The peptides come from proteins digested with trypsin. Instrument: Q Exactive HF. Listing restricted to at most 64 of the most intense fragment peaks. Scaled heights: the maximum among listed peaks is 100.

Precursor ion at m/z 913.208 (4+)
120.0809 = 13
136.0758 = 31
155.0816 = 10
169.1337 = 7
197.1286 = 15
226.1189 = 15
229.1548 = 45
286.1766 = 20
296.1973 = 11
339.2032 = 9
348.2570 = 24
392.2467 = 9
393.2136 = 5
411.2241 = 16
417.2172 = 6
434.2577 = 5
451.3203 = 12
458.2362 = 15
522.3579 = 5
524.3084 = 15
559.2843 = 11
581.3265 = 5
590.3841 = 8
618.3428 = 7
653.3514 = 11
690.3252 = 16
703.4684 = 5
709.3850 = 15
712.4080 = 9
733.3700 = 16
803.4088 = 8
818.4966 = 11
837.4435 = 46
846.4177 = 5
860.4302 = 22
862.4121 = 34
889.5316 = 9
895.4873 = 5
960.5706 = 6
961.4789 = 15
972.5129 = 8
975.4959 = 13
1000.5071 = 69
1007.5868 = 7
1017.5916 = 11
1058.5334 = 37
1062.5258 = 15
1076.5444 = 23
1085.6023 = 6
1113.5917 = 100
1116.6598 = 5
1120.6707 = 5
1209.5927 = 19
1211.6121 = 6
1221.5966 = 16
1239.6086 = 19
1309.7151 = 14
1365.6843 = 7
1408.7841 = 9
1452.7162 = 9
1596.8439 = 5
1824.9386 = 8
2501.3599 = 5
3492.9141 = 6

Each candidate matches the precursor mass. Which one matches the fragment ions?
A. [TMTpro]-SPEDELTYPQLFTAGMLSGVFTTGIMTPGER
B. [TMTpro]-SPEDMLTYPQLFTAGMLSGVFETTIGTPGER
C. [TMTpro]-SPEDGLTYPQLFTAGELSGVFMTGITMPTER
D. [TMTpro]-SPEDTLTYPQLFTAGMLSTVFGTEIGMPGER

The answer is A. Ion types: b and y; matched: 17 for A, 5 for B, 4 for C and 5 for D.

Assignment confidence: 99%
Fragment assignments: 120.0809 (imm(F)), 136.0758 (imm(Y)), 339.2032 (int(PQL)), 392.2467 (b1), 458.2362 (y4), 559.2843 (y5), 618.3428 (b3), 690.3252 (y6), 733.3700 (b4), 803.4088 (y7), 860.4302 (y8), 862.4121 (b5), 961.4789 (y9), 975.4959 (b6), 1058.5334 (b7-H2O), 1062.5258 (y10), 1076.5444 (b7), 1209.5927 (y11), 1211.6121 (a8), 1221.5966 (b8-H2O), 1239.6086 (b8), 1365.6843 (y13), 1452.7162 (y14)